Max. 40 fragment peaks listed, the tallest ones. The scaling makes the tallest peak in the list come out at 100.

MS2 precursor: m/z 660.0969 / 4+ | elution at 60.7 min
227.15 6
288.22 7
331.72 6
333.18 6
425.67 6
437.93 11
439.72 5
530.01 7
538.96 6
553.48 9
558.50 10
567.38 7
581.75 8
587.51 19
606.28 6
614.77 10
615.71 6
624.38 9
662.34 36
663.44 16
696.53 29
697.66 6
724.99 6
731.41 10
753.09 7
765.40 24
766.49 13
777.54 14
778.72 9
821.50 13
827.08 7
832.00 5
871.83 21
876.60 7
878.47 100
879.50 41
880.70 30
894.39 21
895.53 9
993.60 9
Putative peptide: AVGH[Carbamidomethyl]LDDLPGTLSDLSDLHAHKLR [0.25]; alternatively [Carbamidomethyl]-AVGHLDDLPGTLSDLSDLHAHKLR [0.20]; alternatively AVGHLDD[Carbamidomethyl]LPGTLSDLSDLHAHKLR [0.10]; alternatively AVGHLD[Carbamidomethyl]DLPGTLSDLSDLHAHKLR [0.10]; alternatively something else [0.35]
Positional isomers that this scan does not fully resolve.
What each peak is for the first candidate: y2 288.22, y7^2 437.93, b8^2 439.72, y9^2 538.96, y4 553.48, b11^2 567.38, y16^3 587.51, b12-H2O^2 614.77, y5 624.38, y12^2 696.53, b14^2 724.99, y13^2 753.09, b7 765.40, b7 iso1 766.49, y15^2 832.00, b8 878.47, b8 iso1 879.50

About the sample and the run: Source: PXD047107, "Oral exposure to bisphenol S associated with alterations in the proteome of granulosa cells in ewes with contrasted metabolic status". Organism(s): Ovis aries. Sample details: strain: Ile-de-France; material: granulosa cells from preovulatory follicles; fraction: gel band 4. Enzyme: trypsin. MS instrument: LTQ Orbitrap Velos. Fragment masses are of low resolution, good to about 0.5 m/z.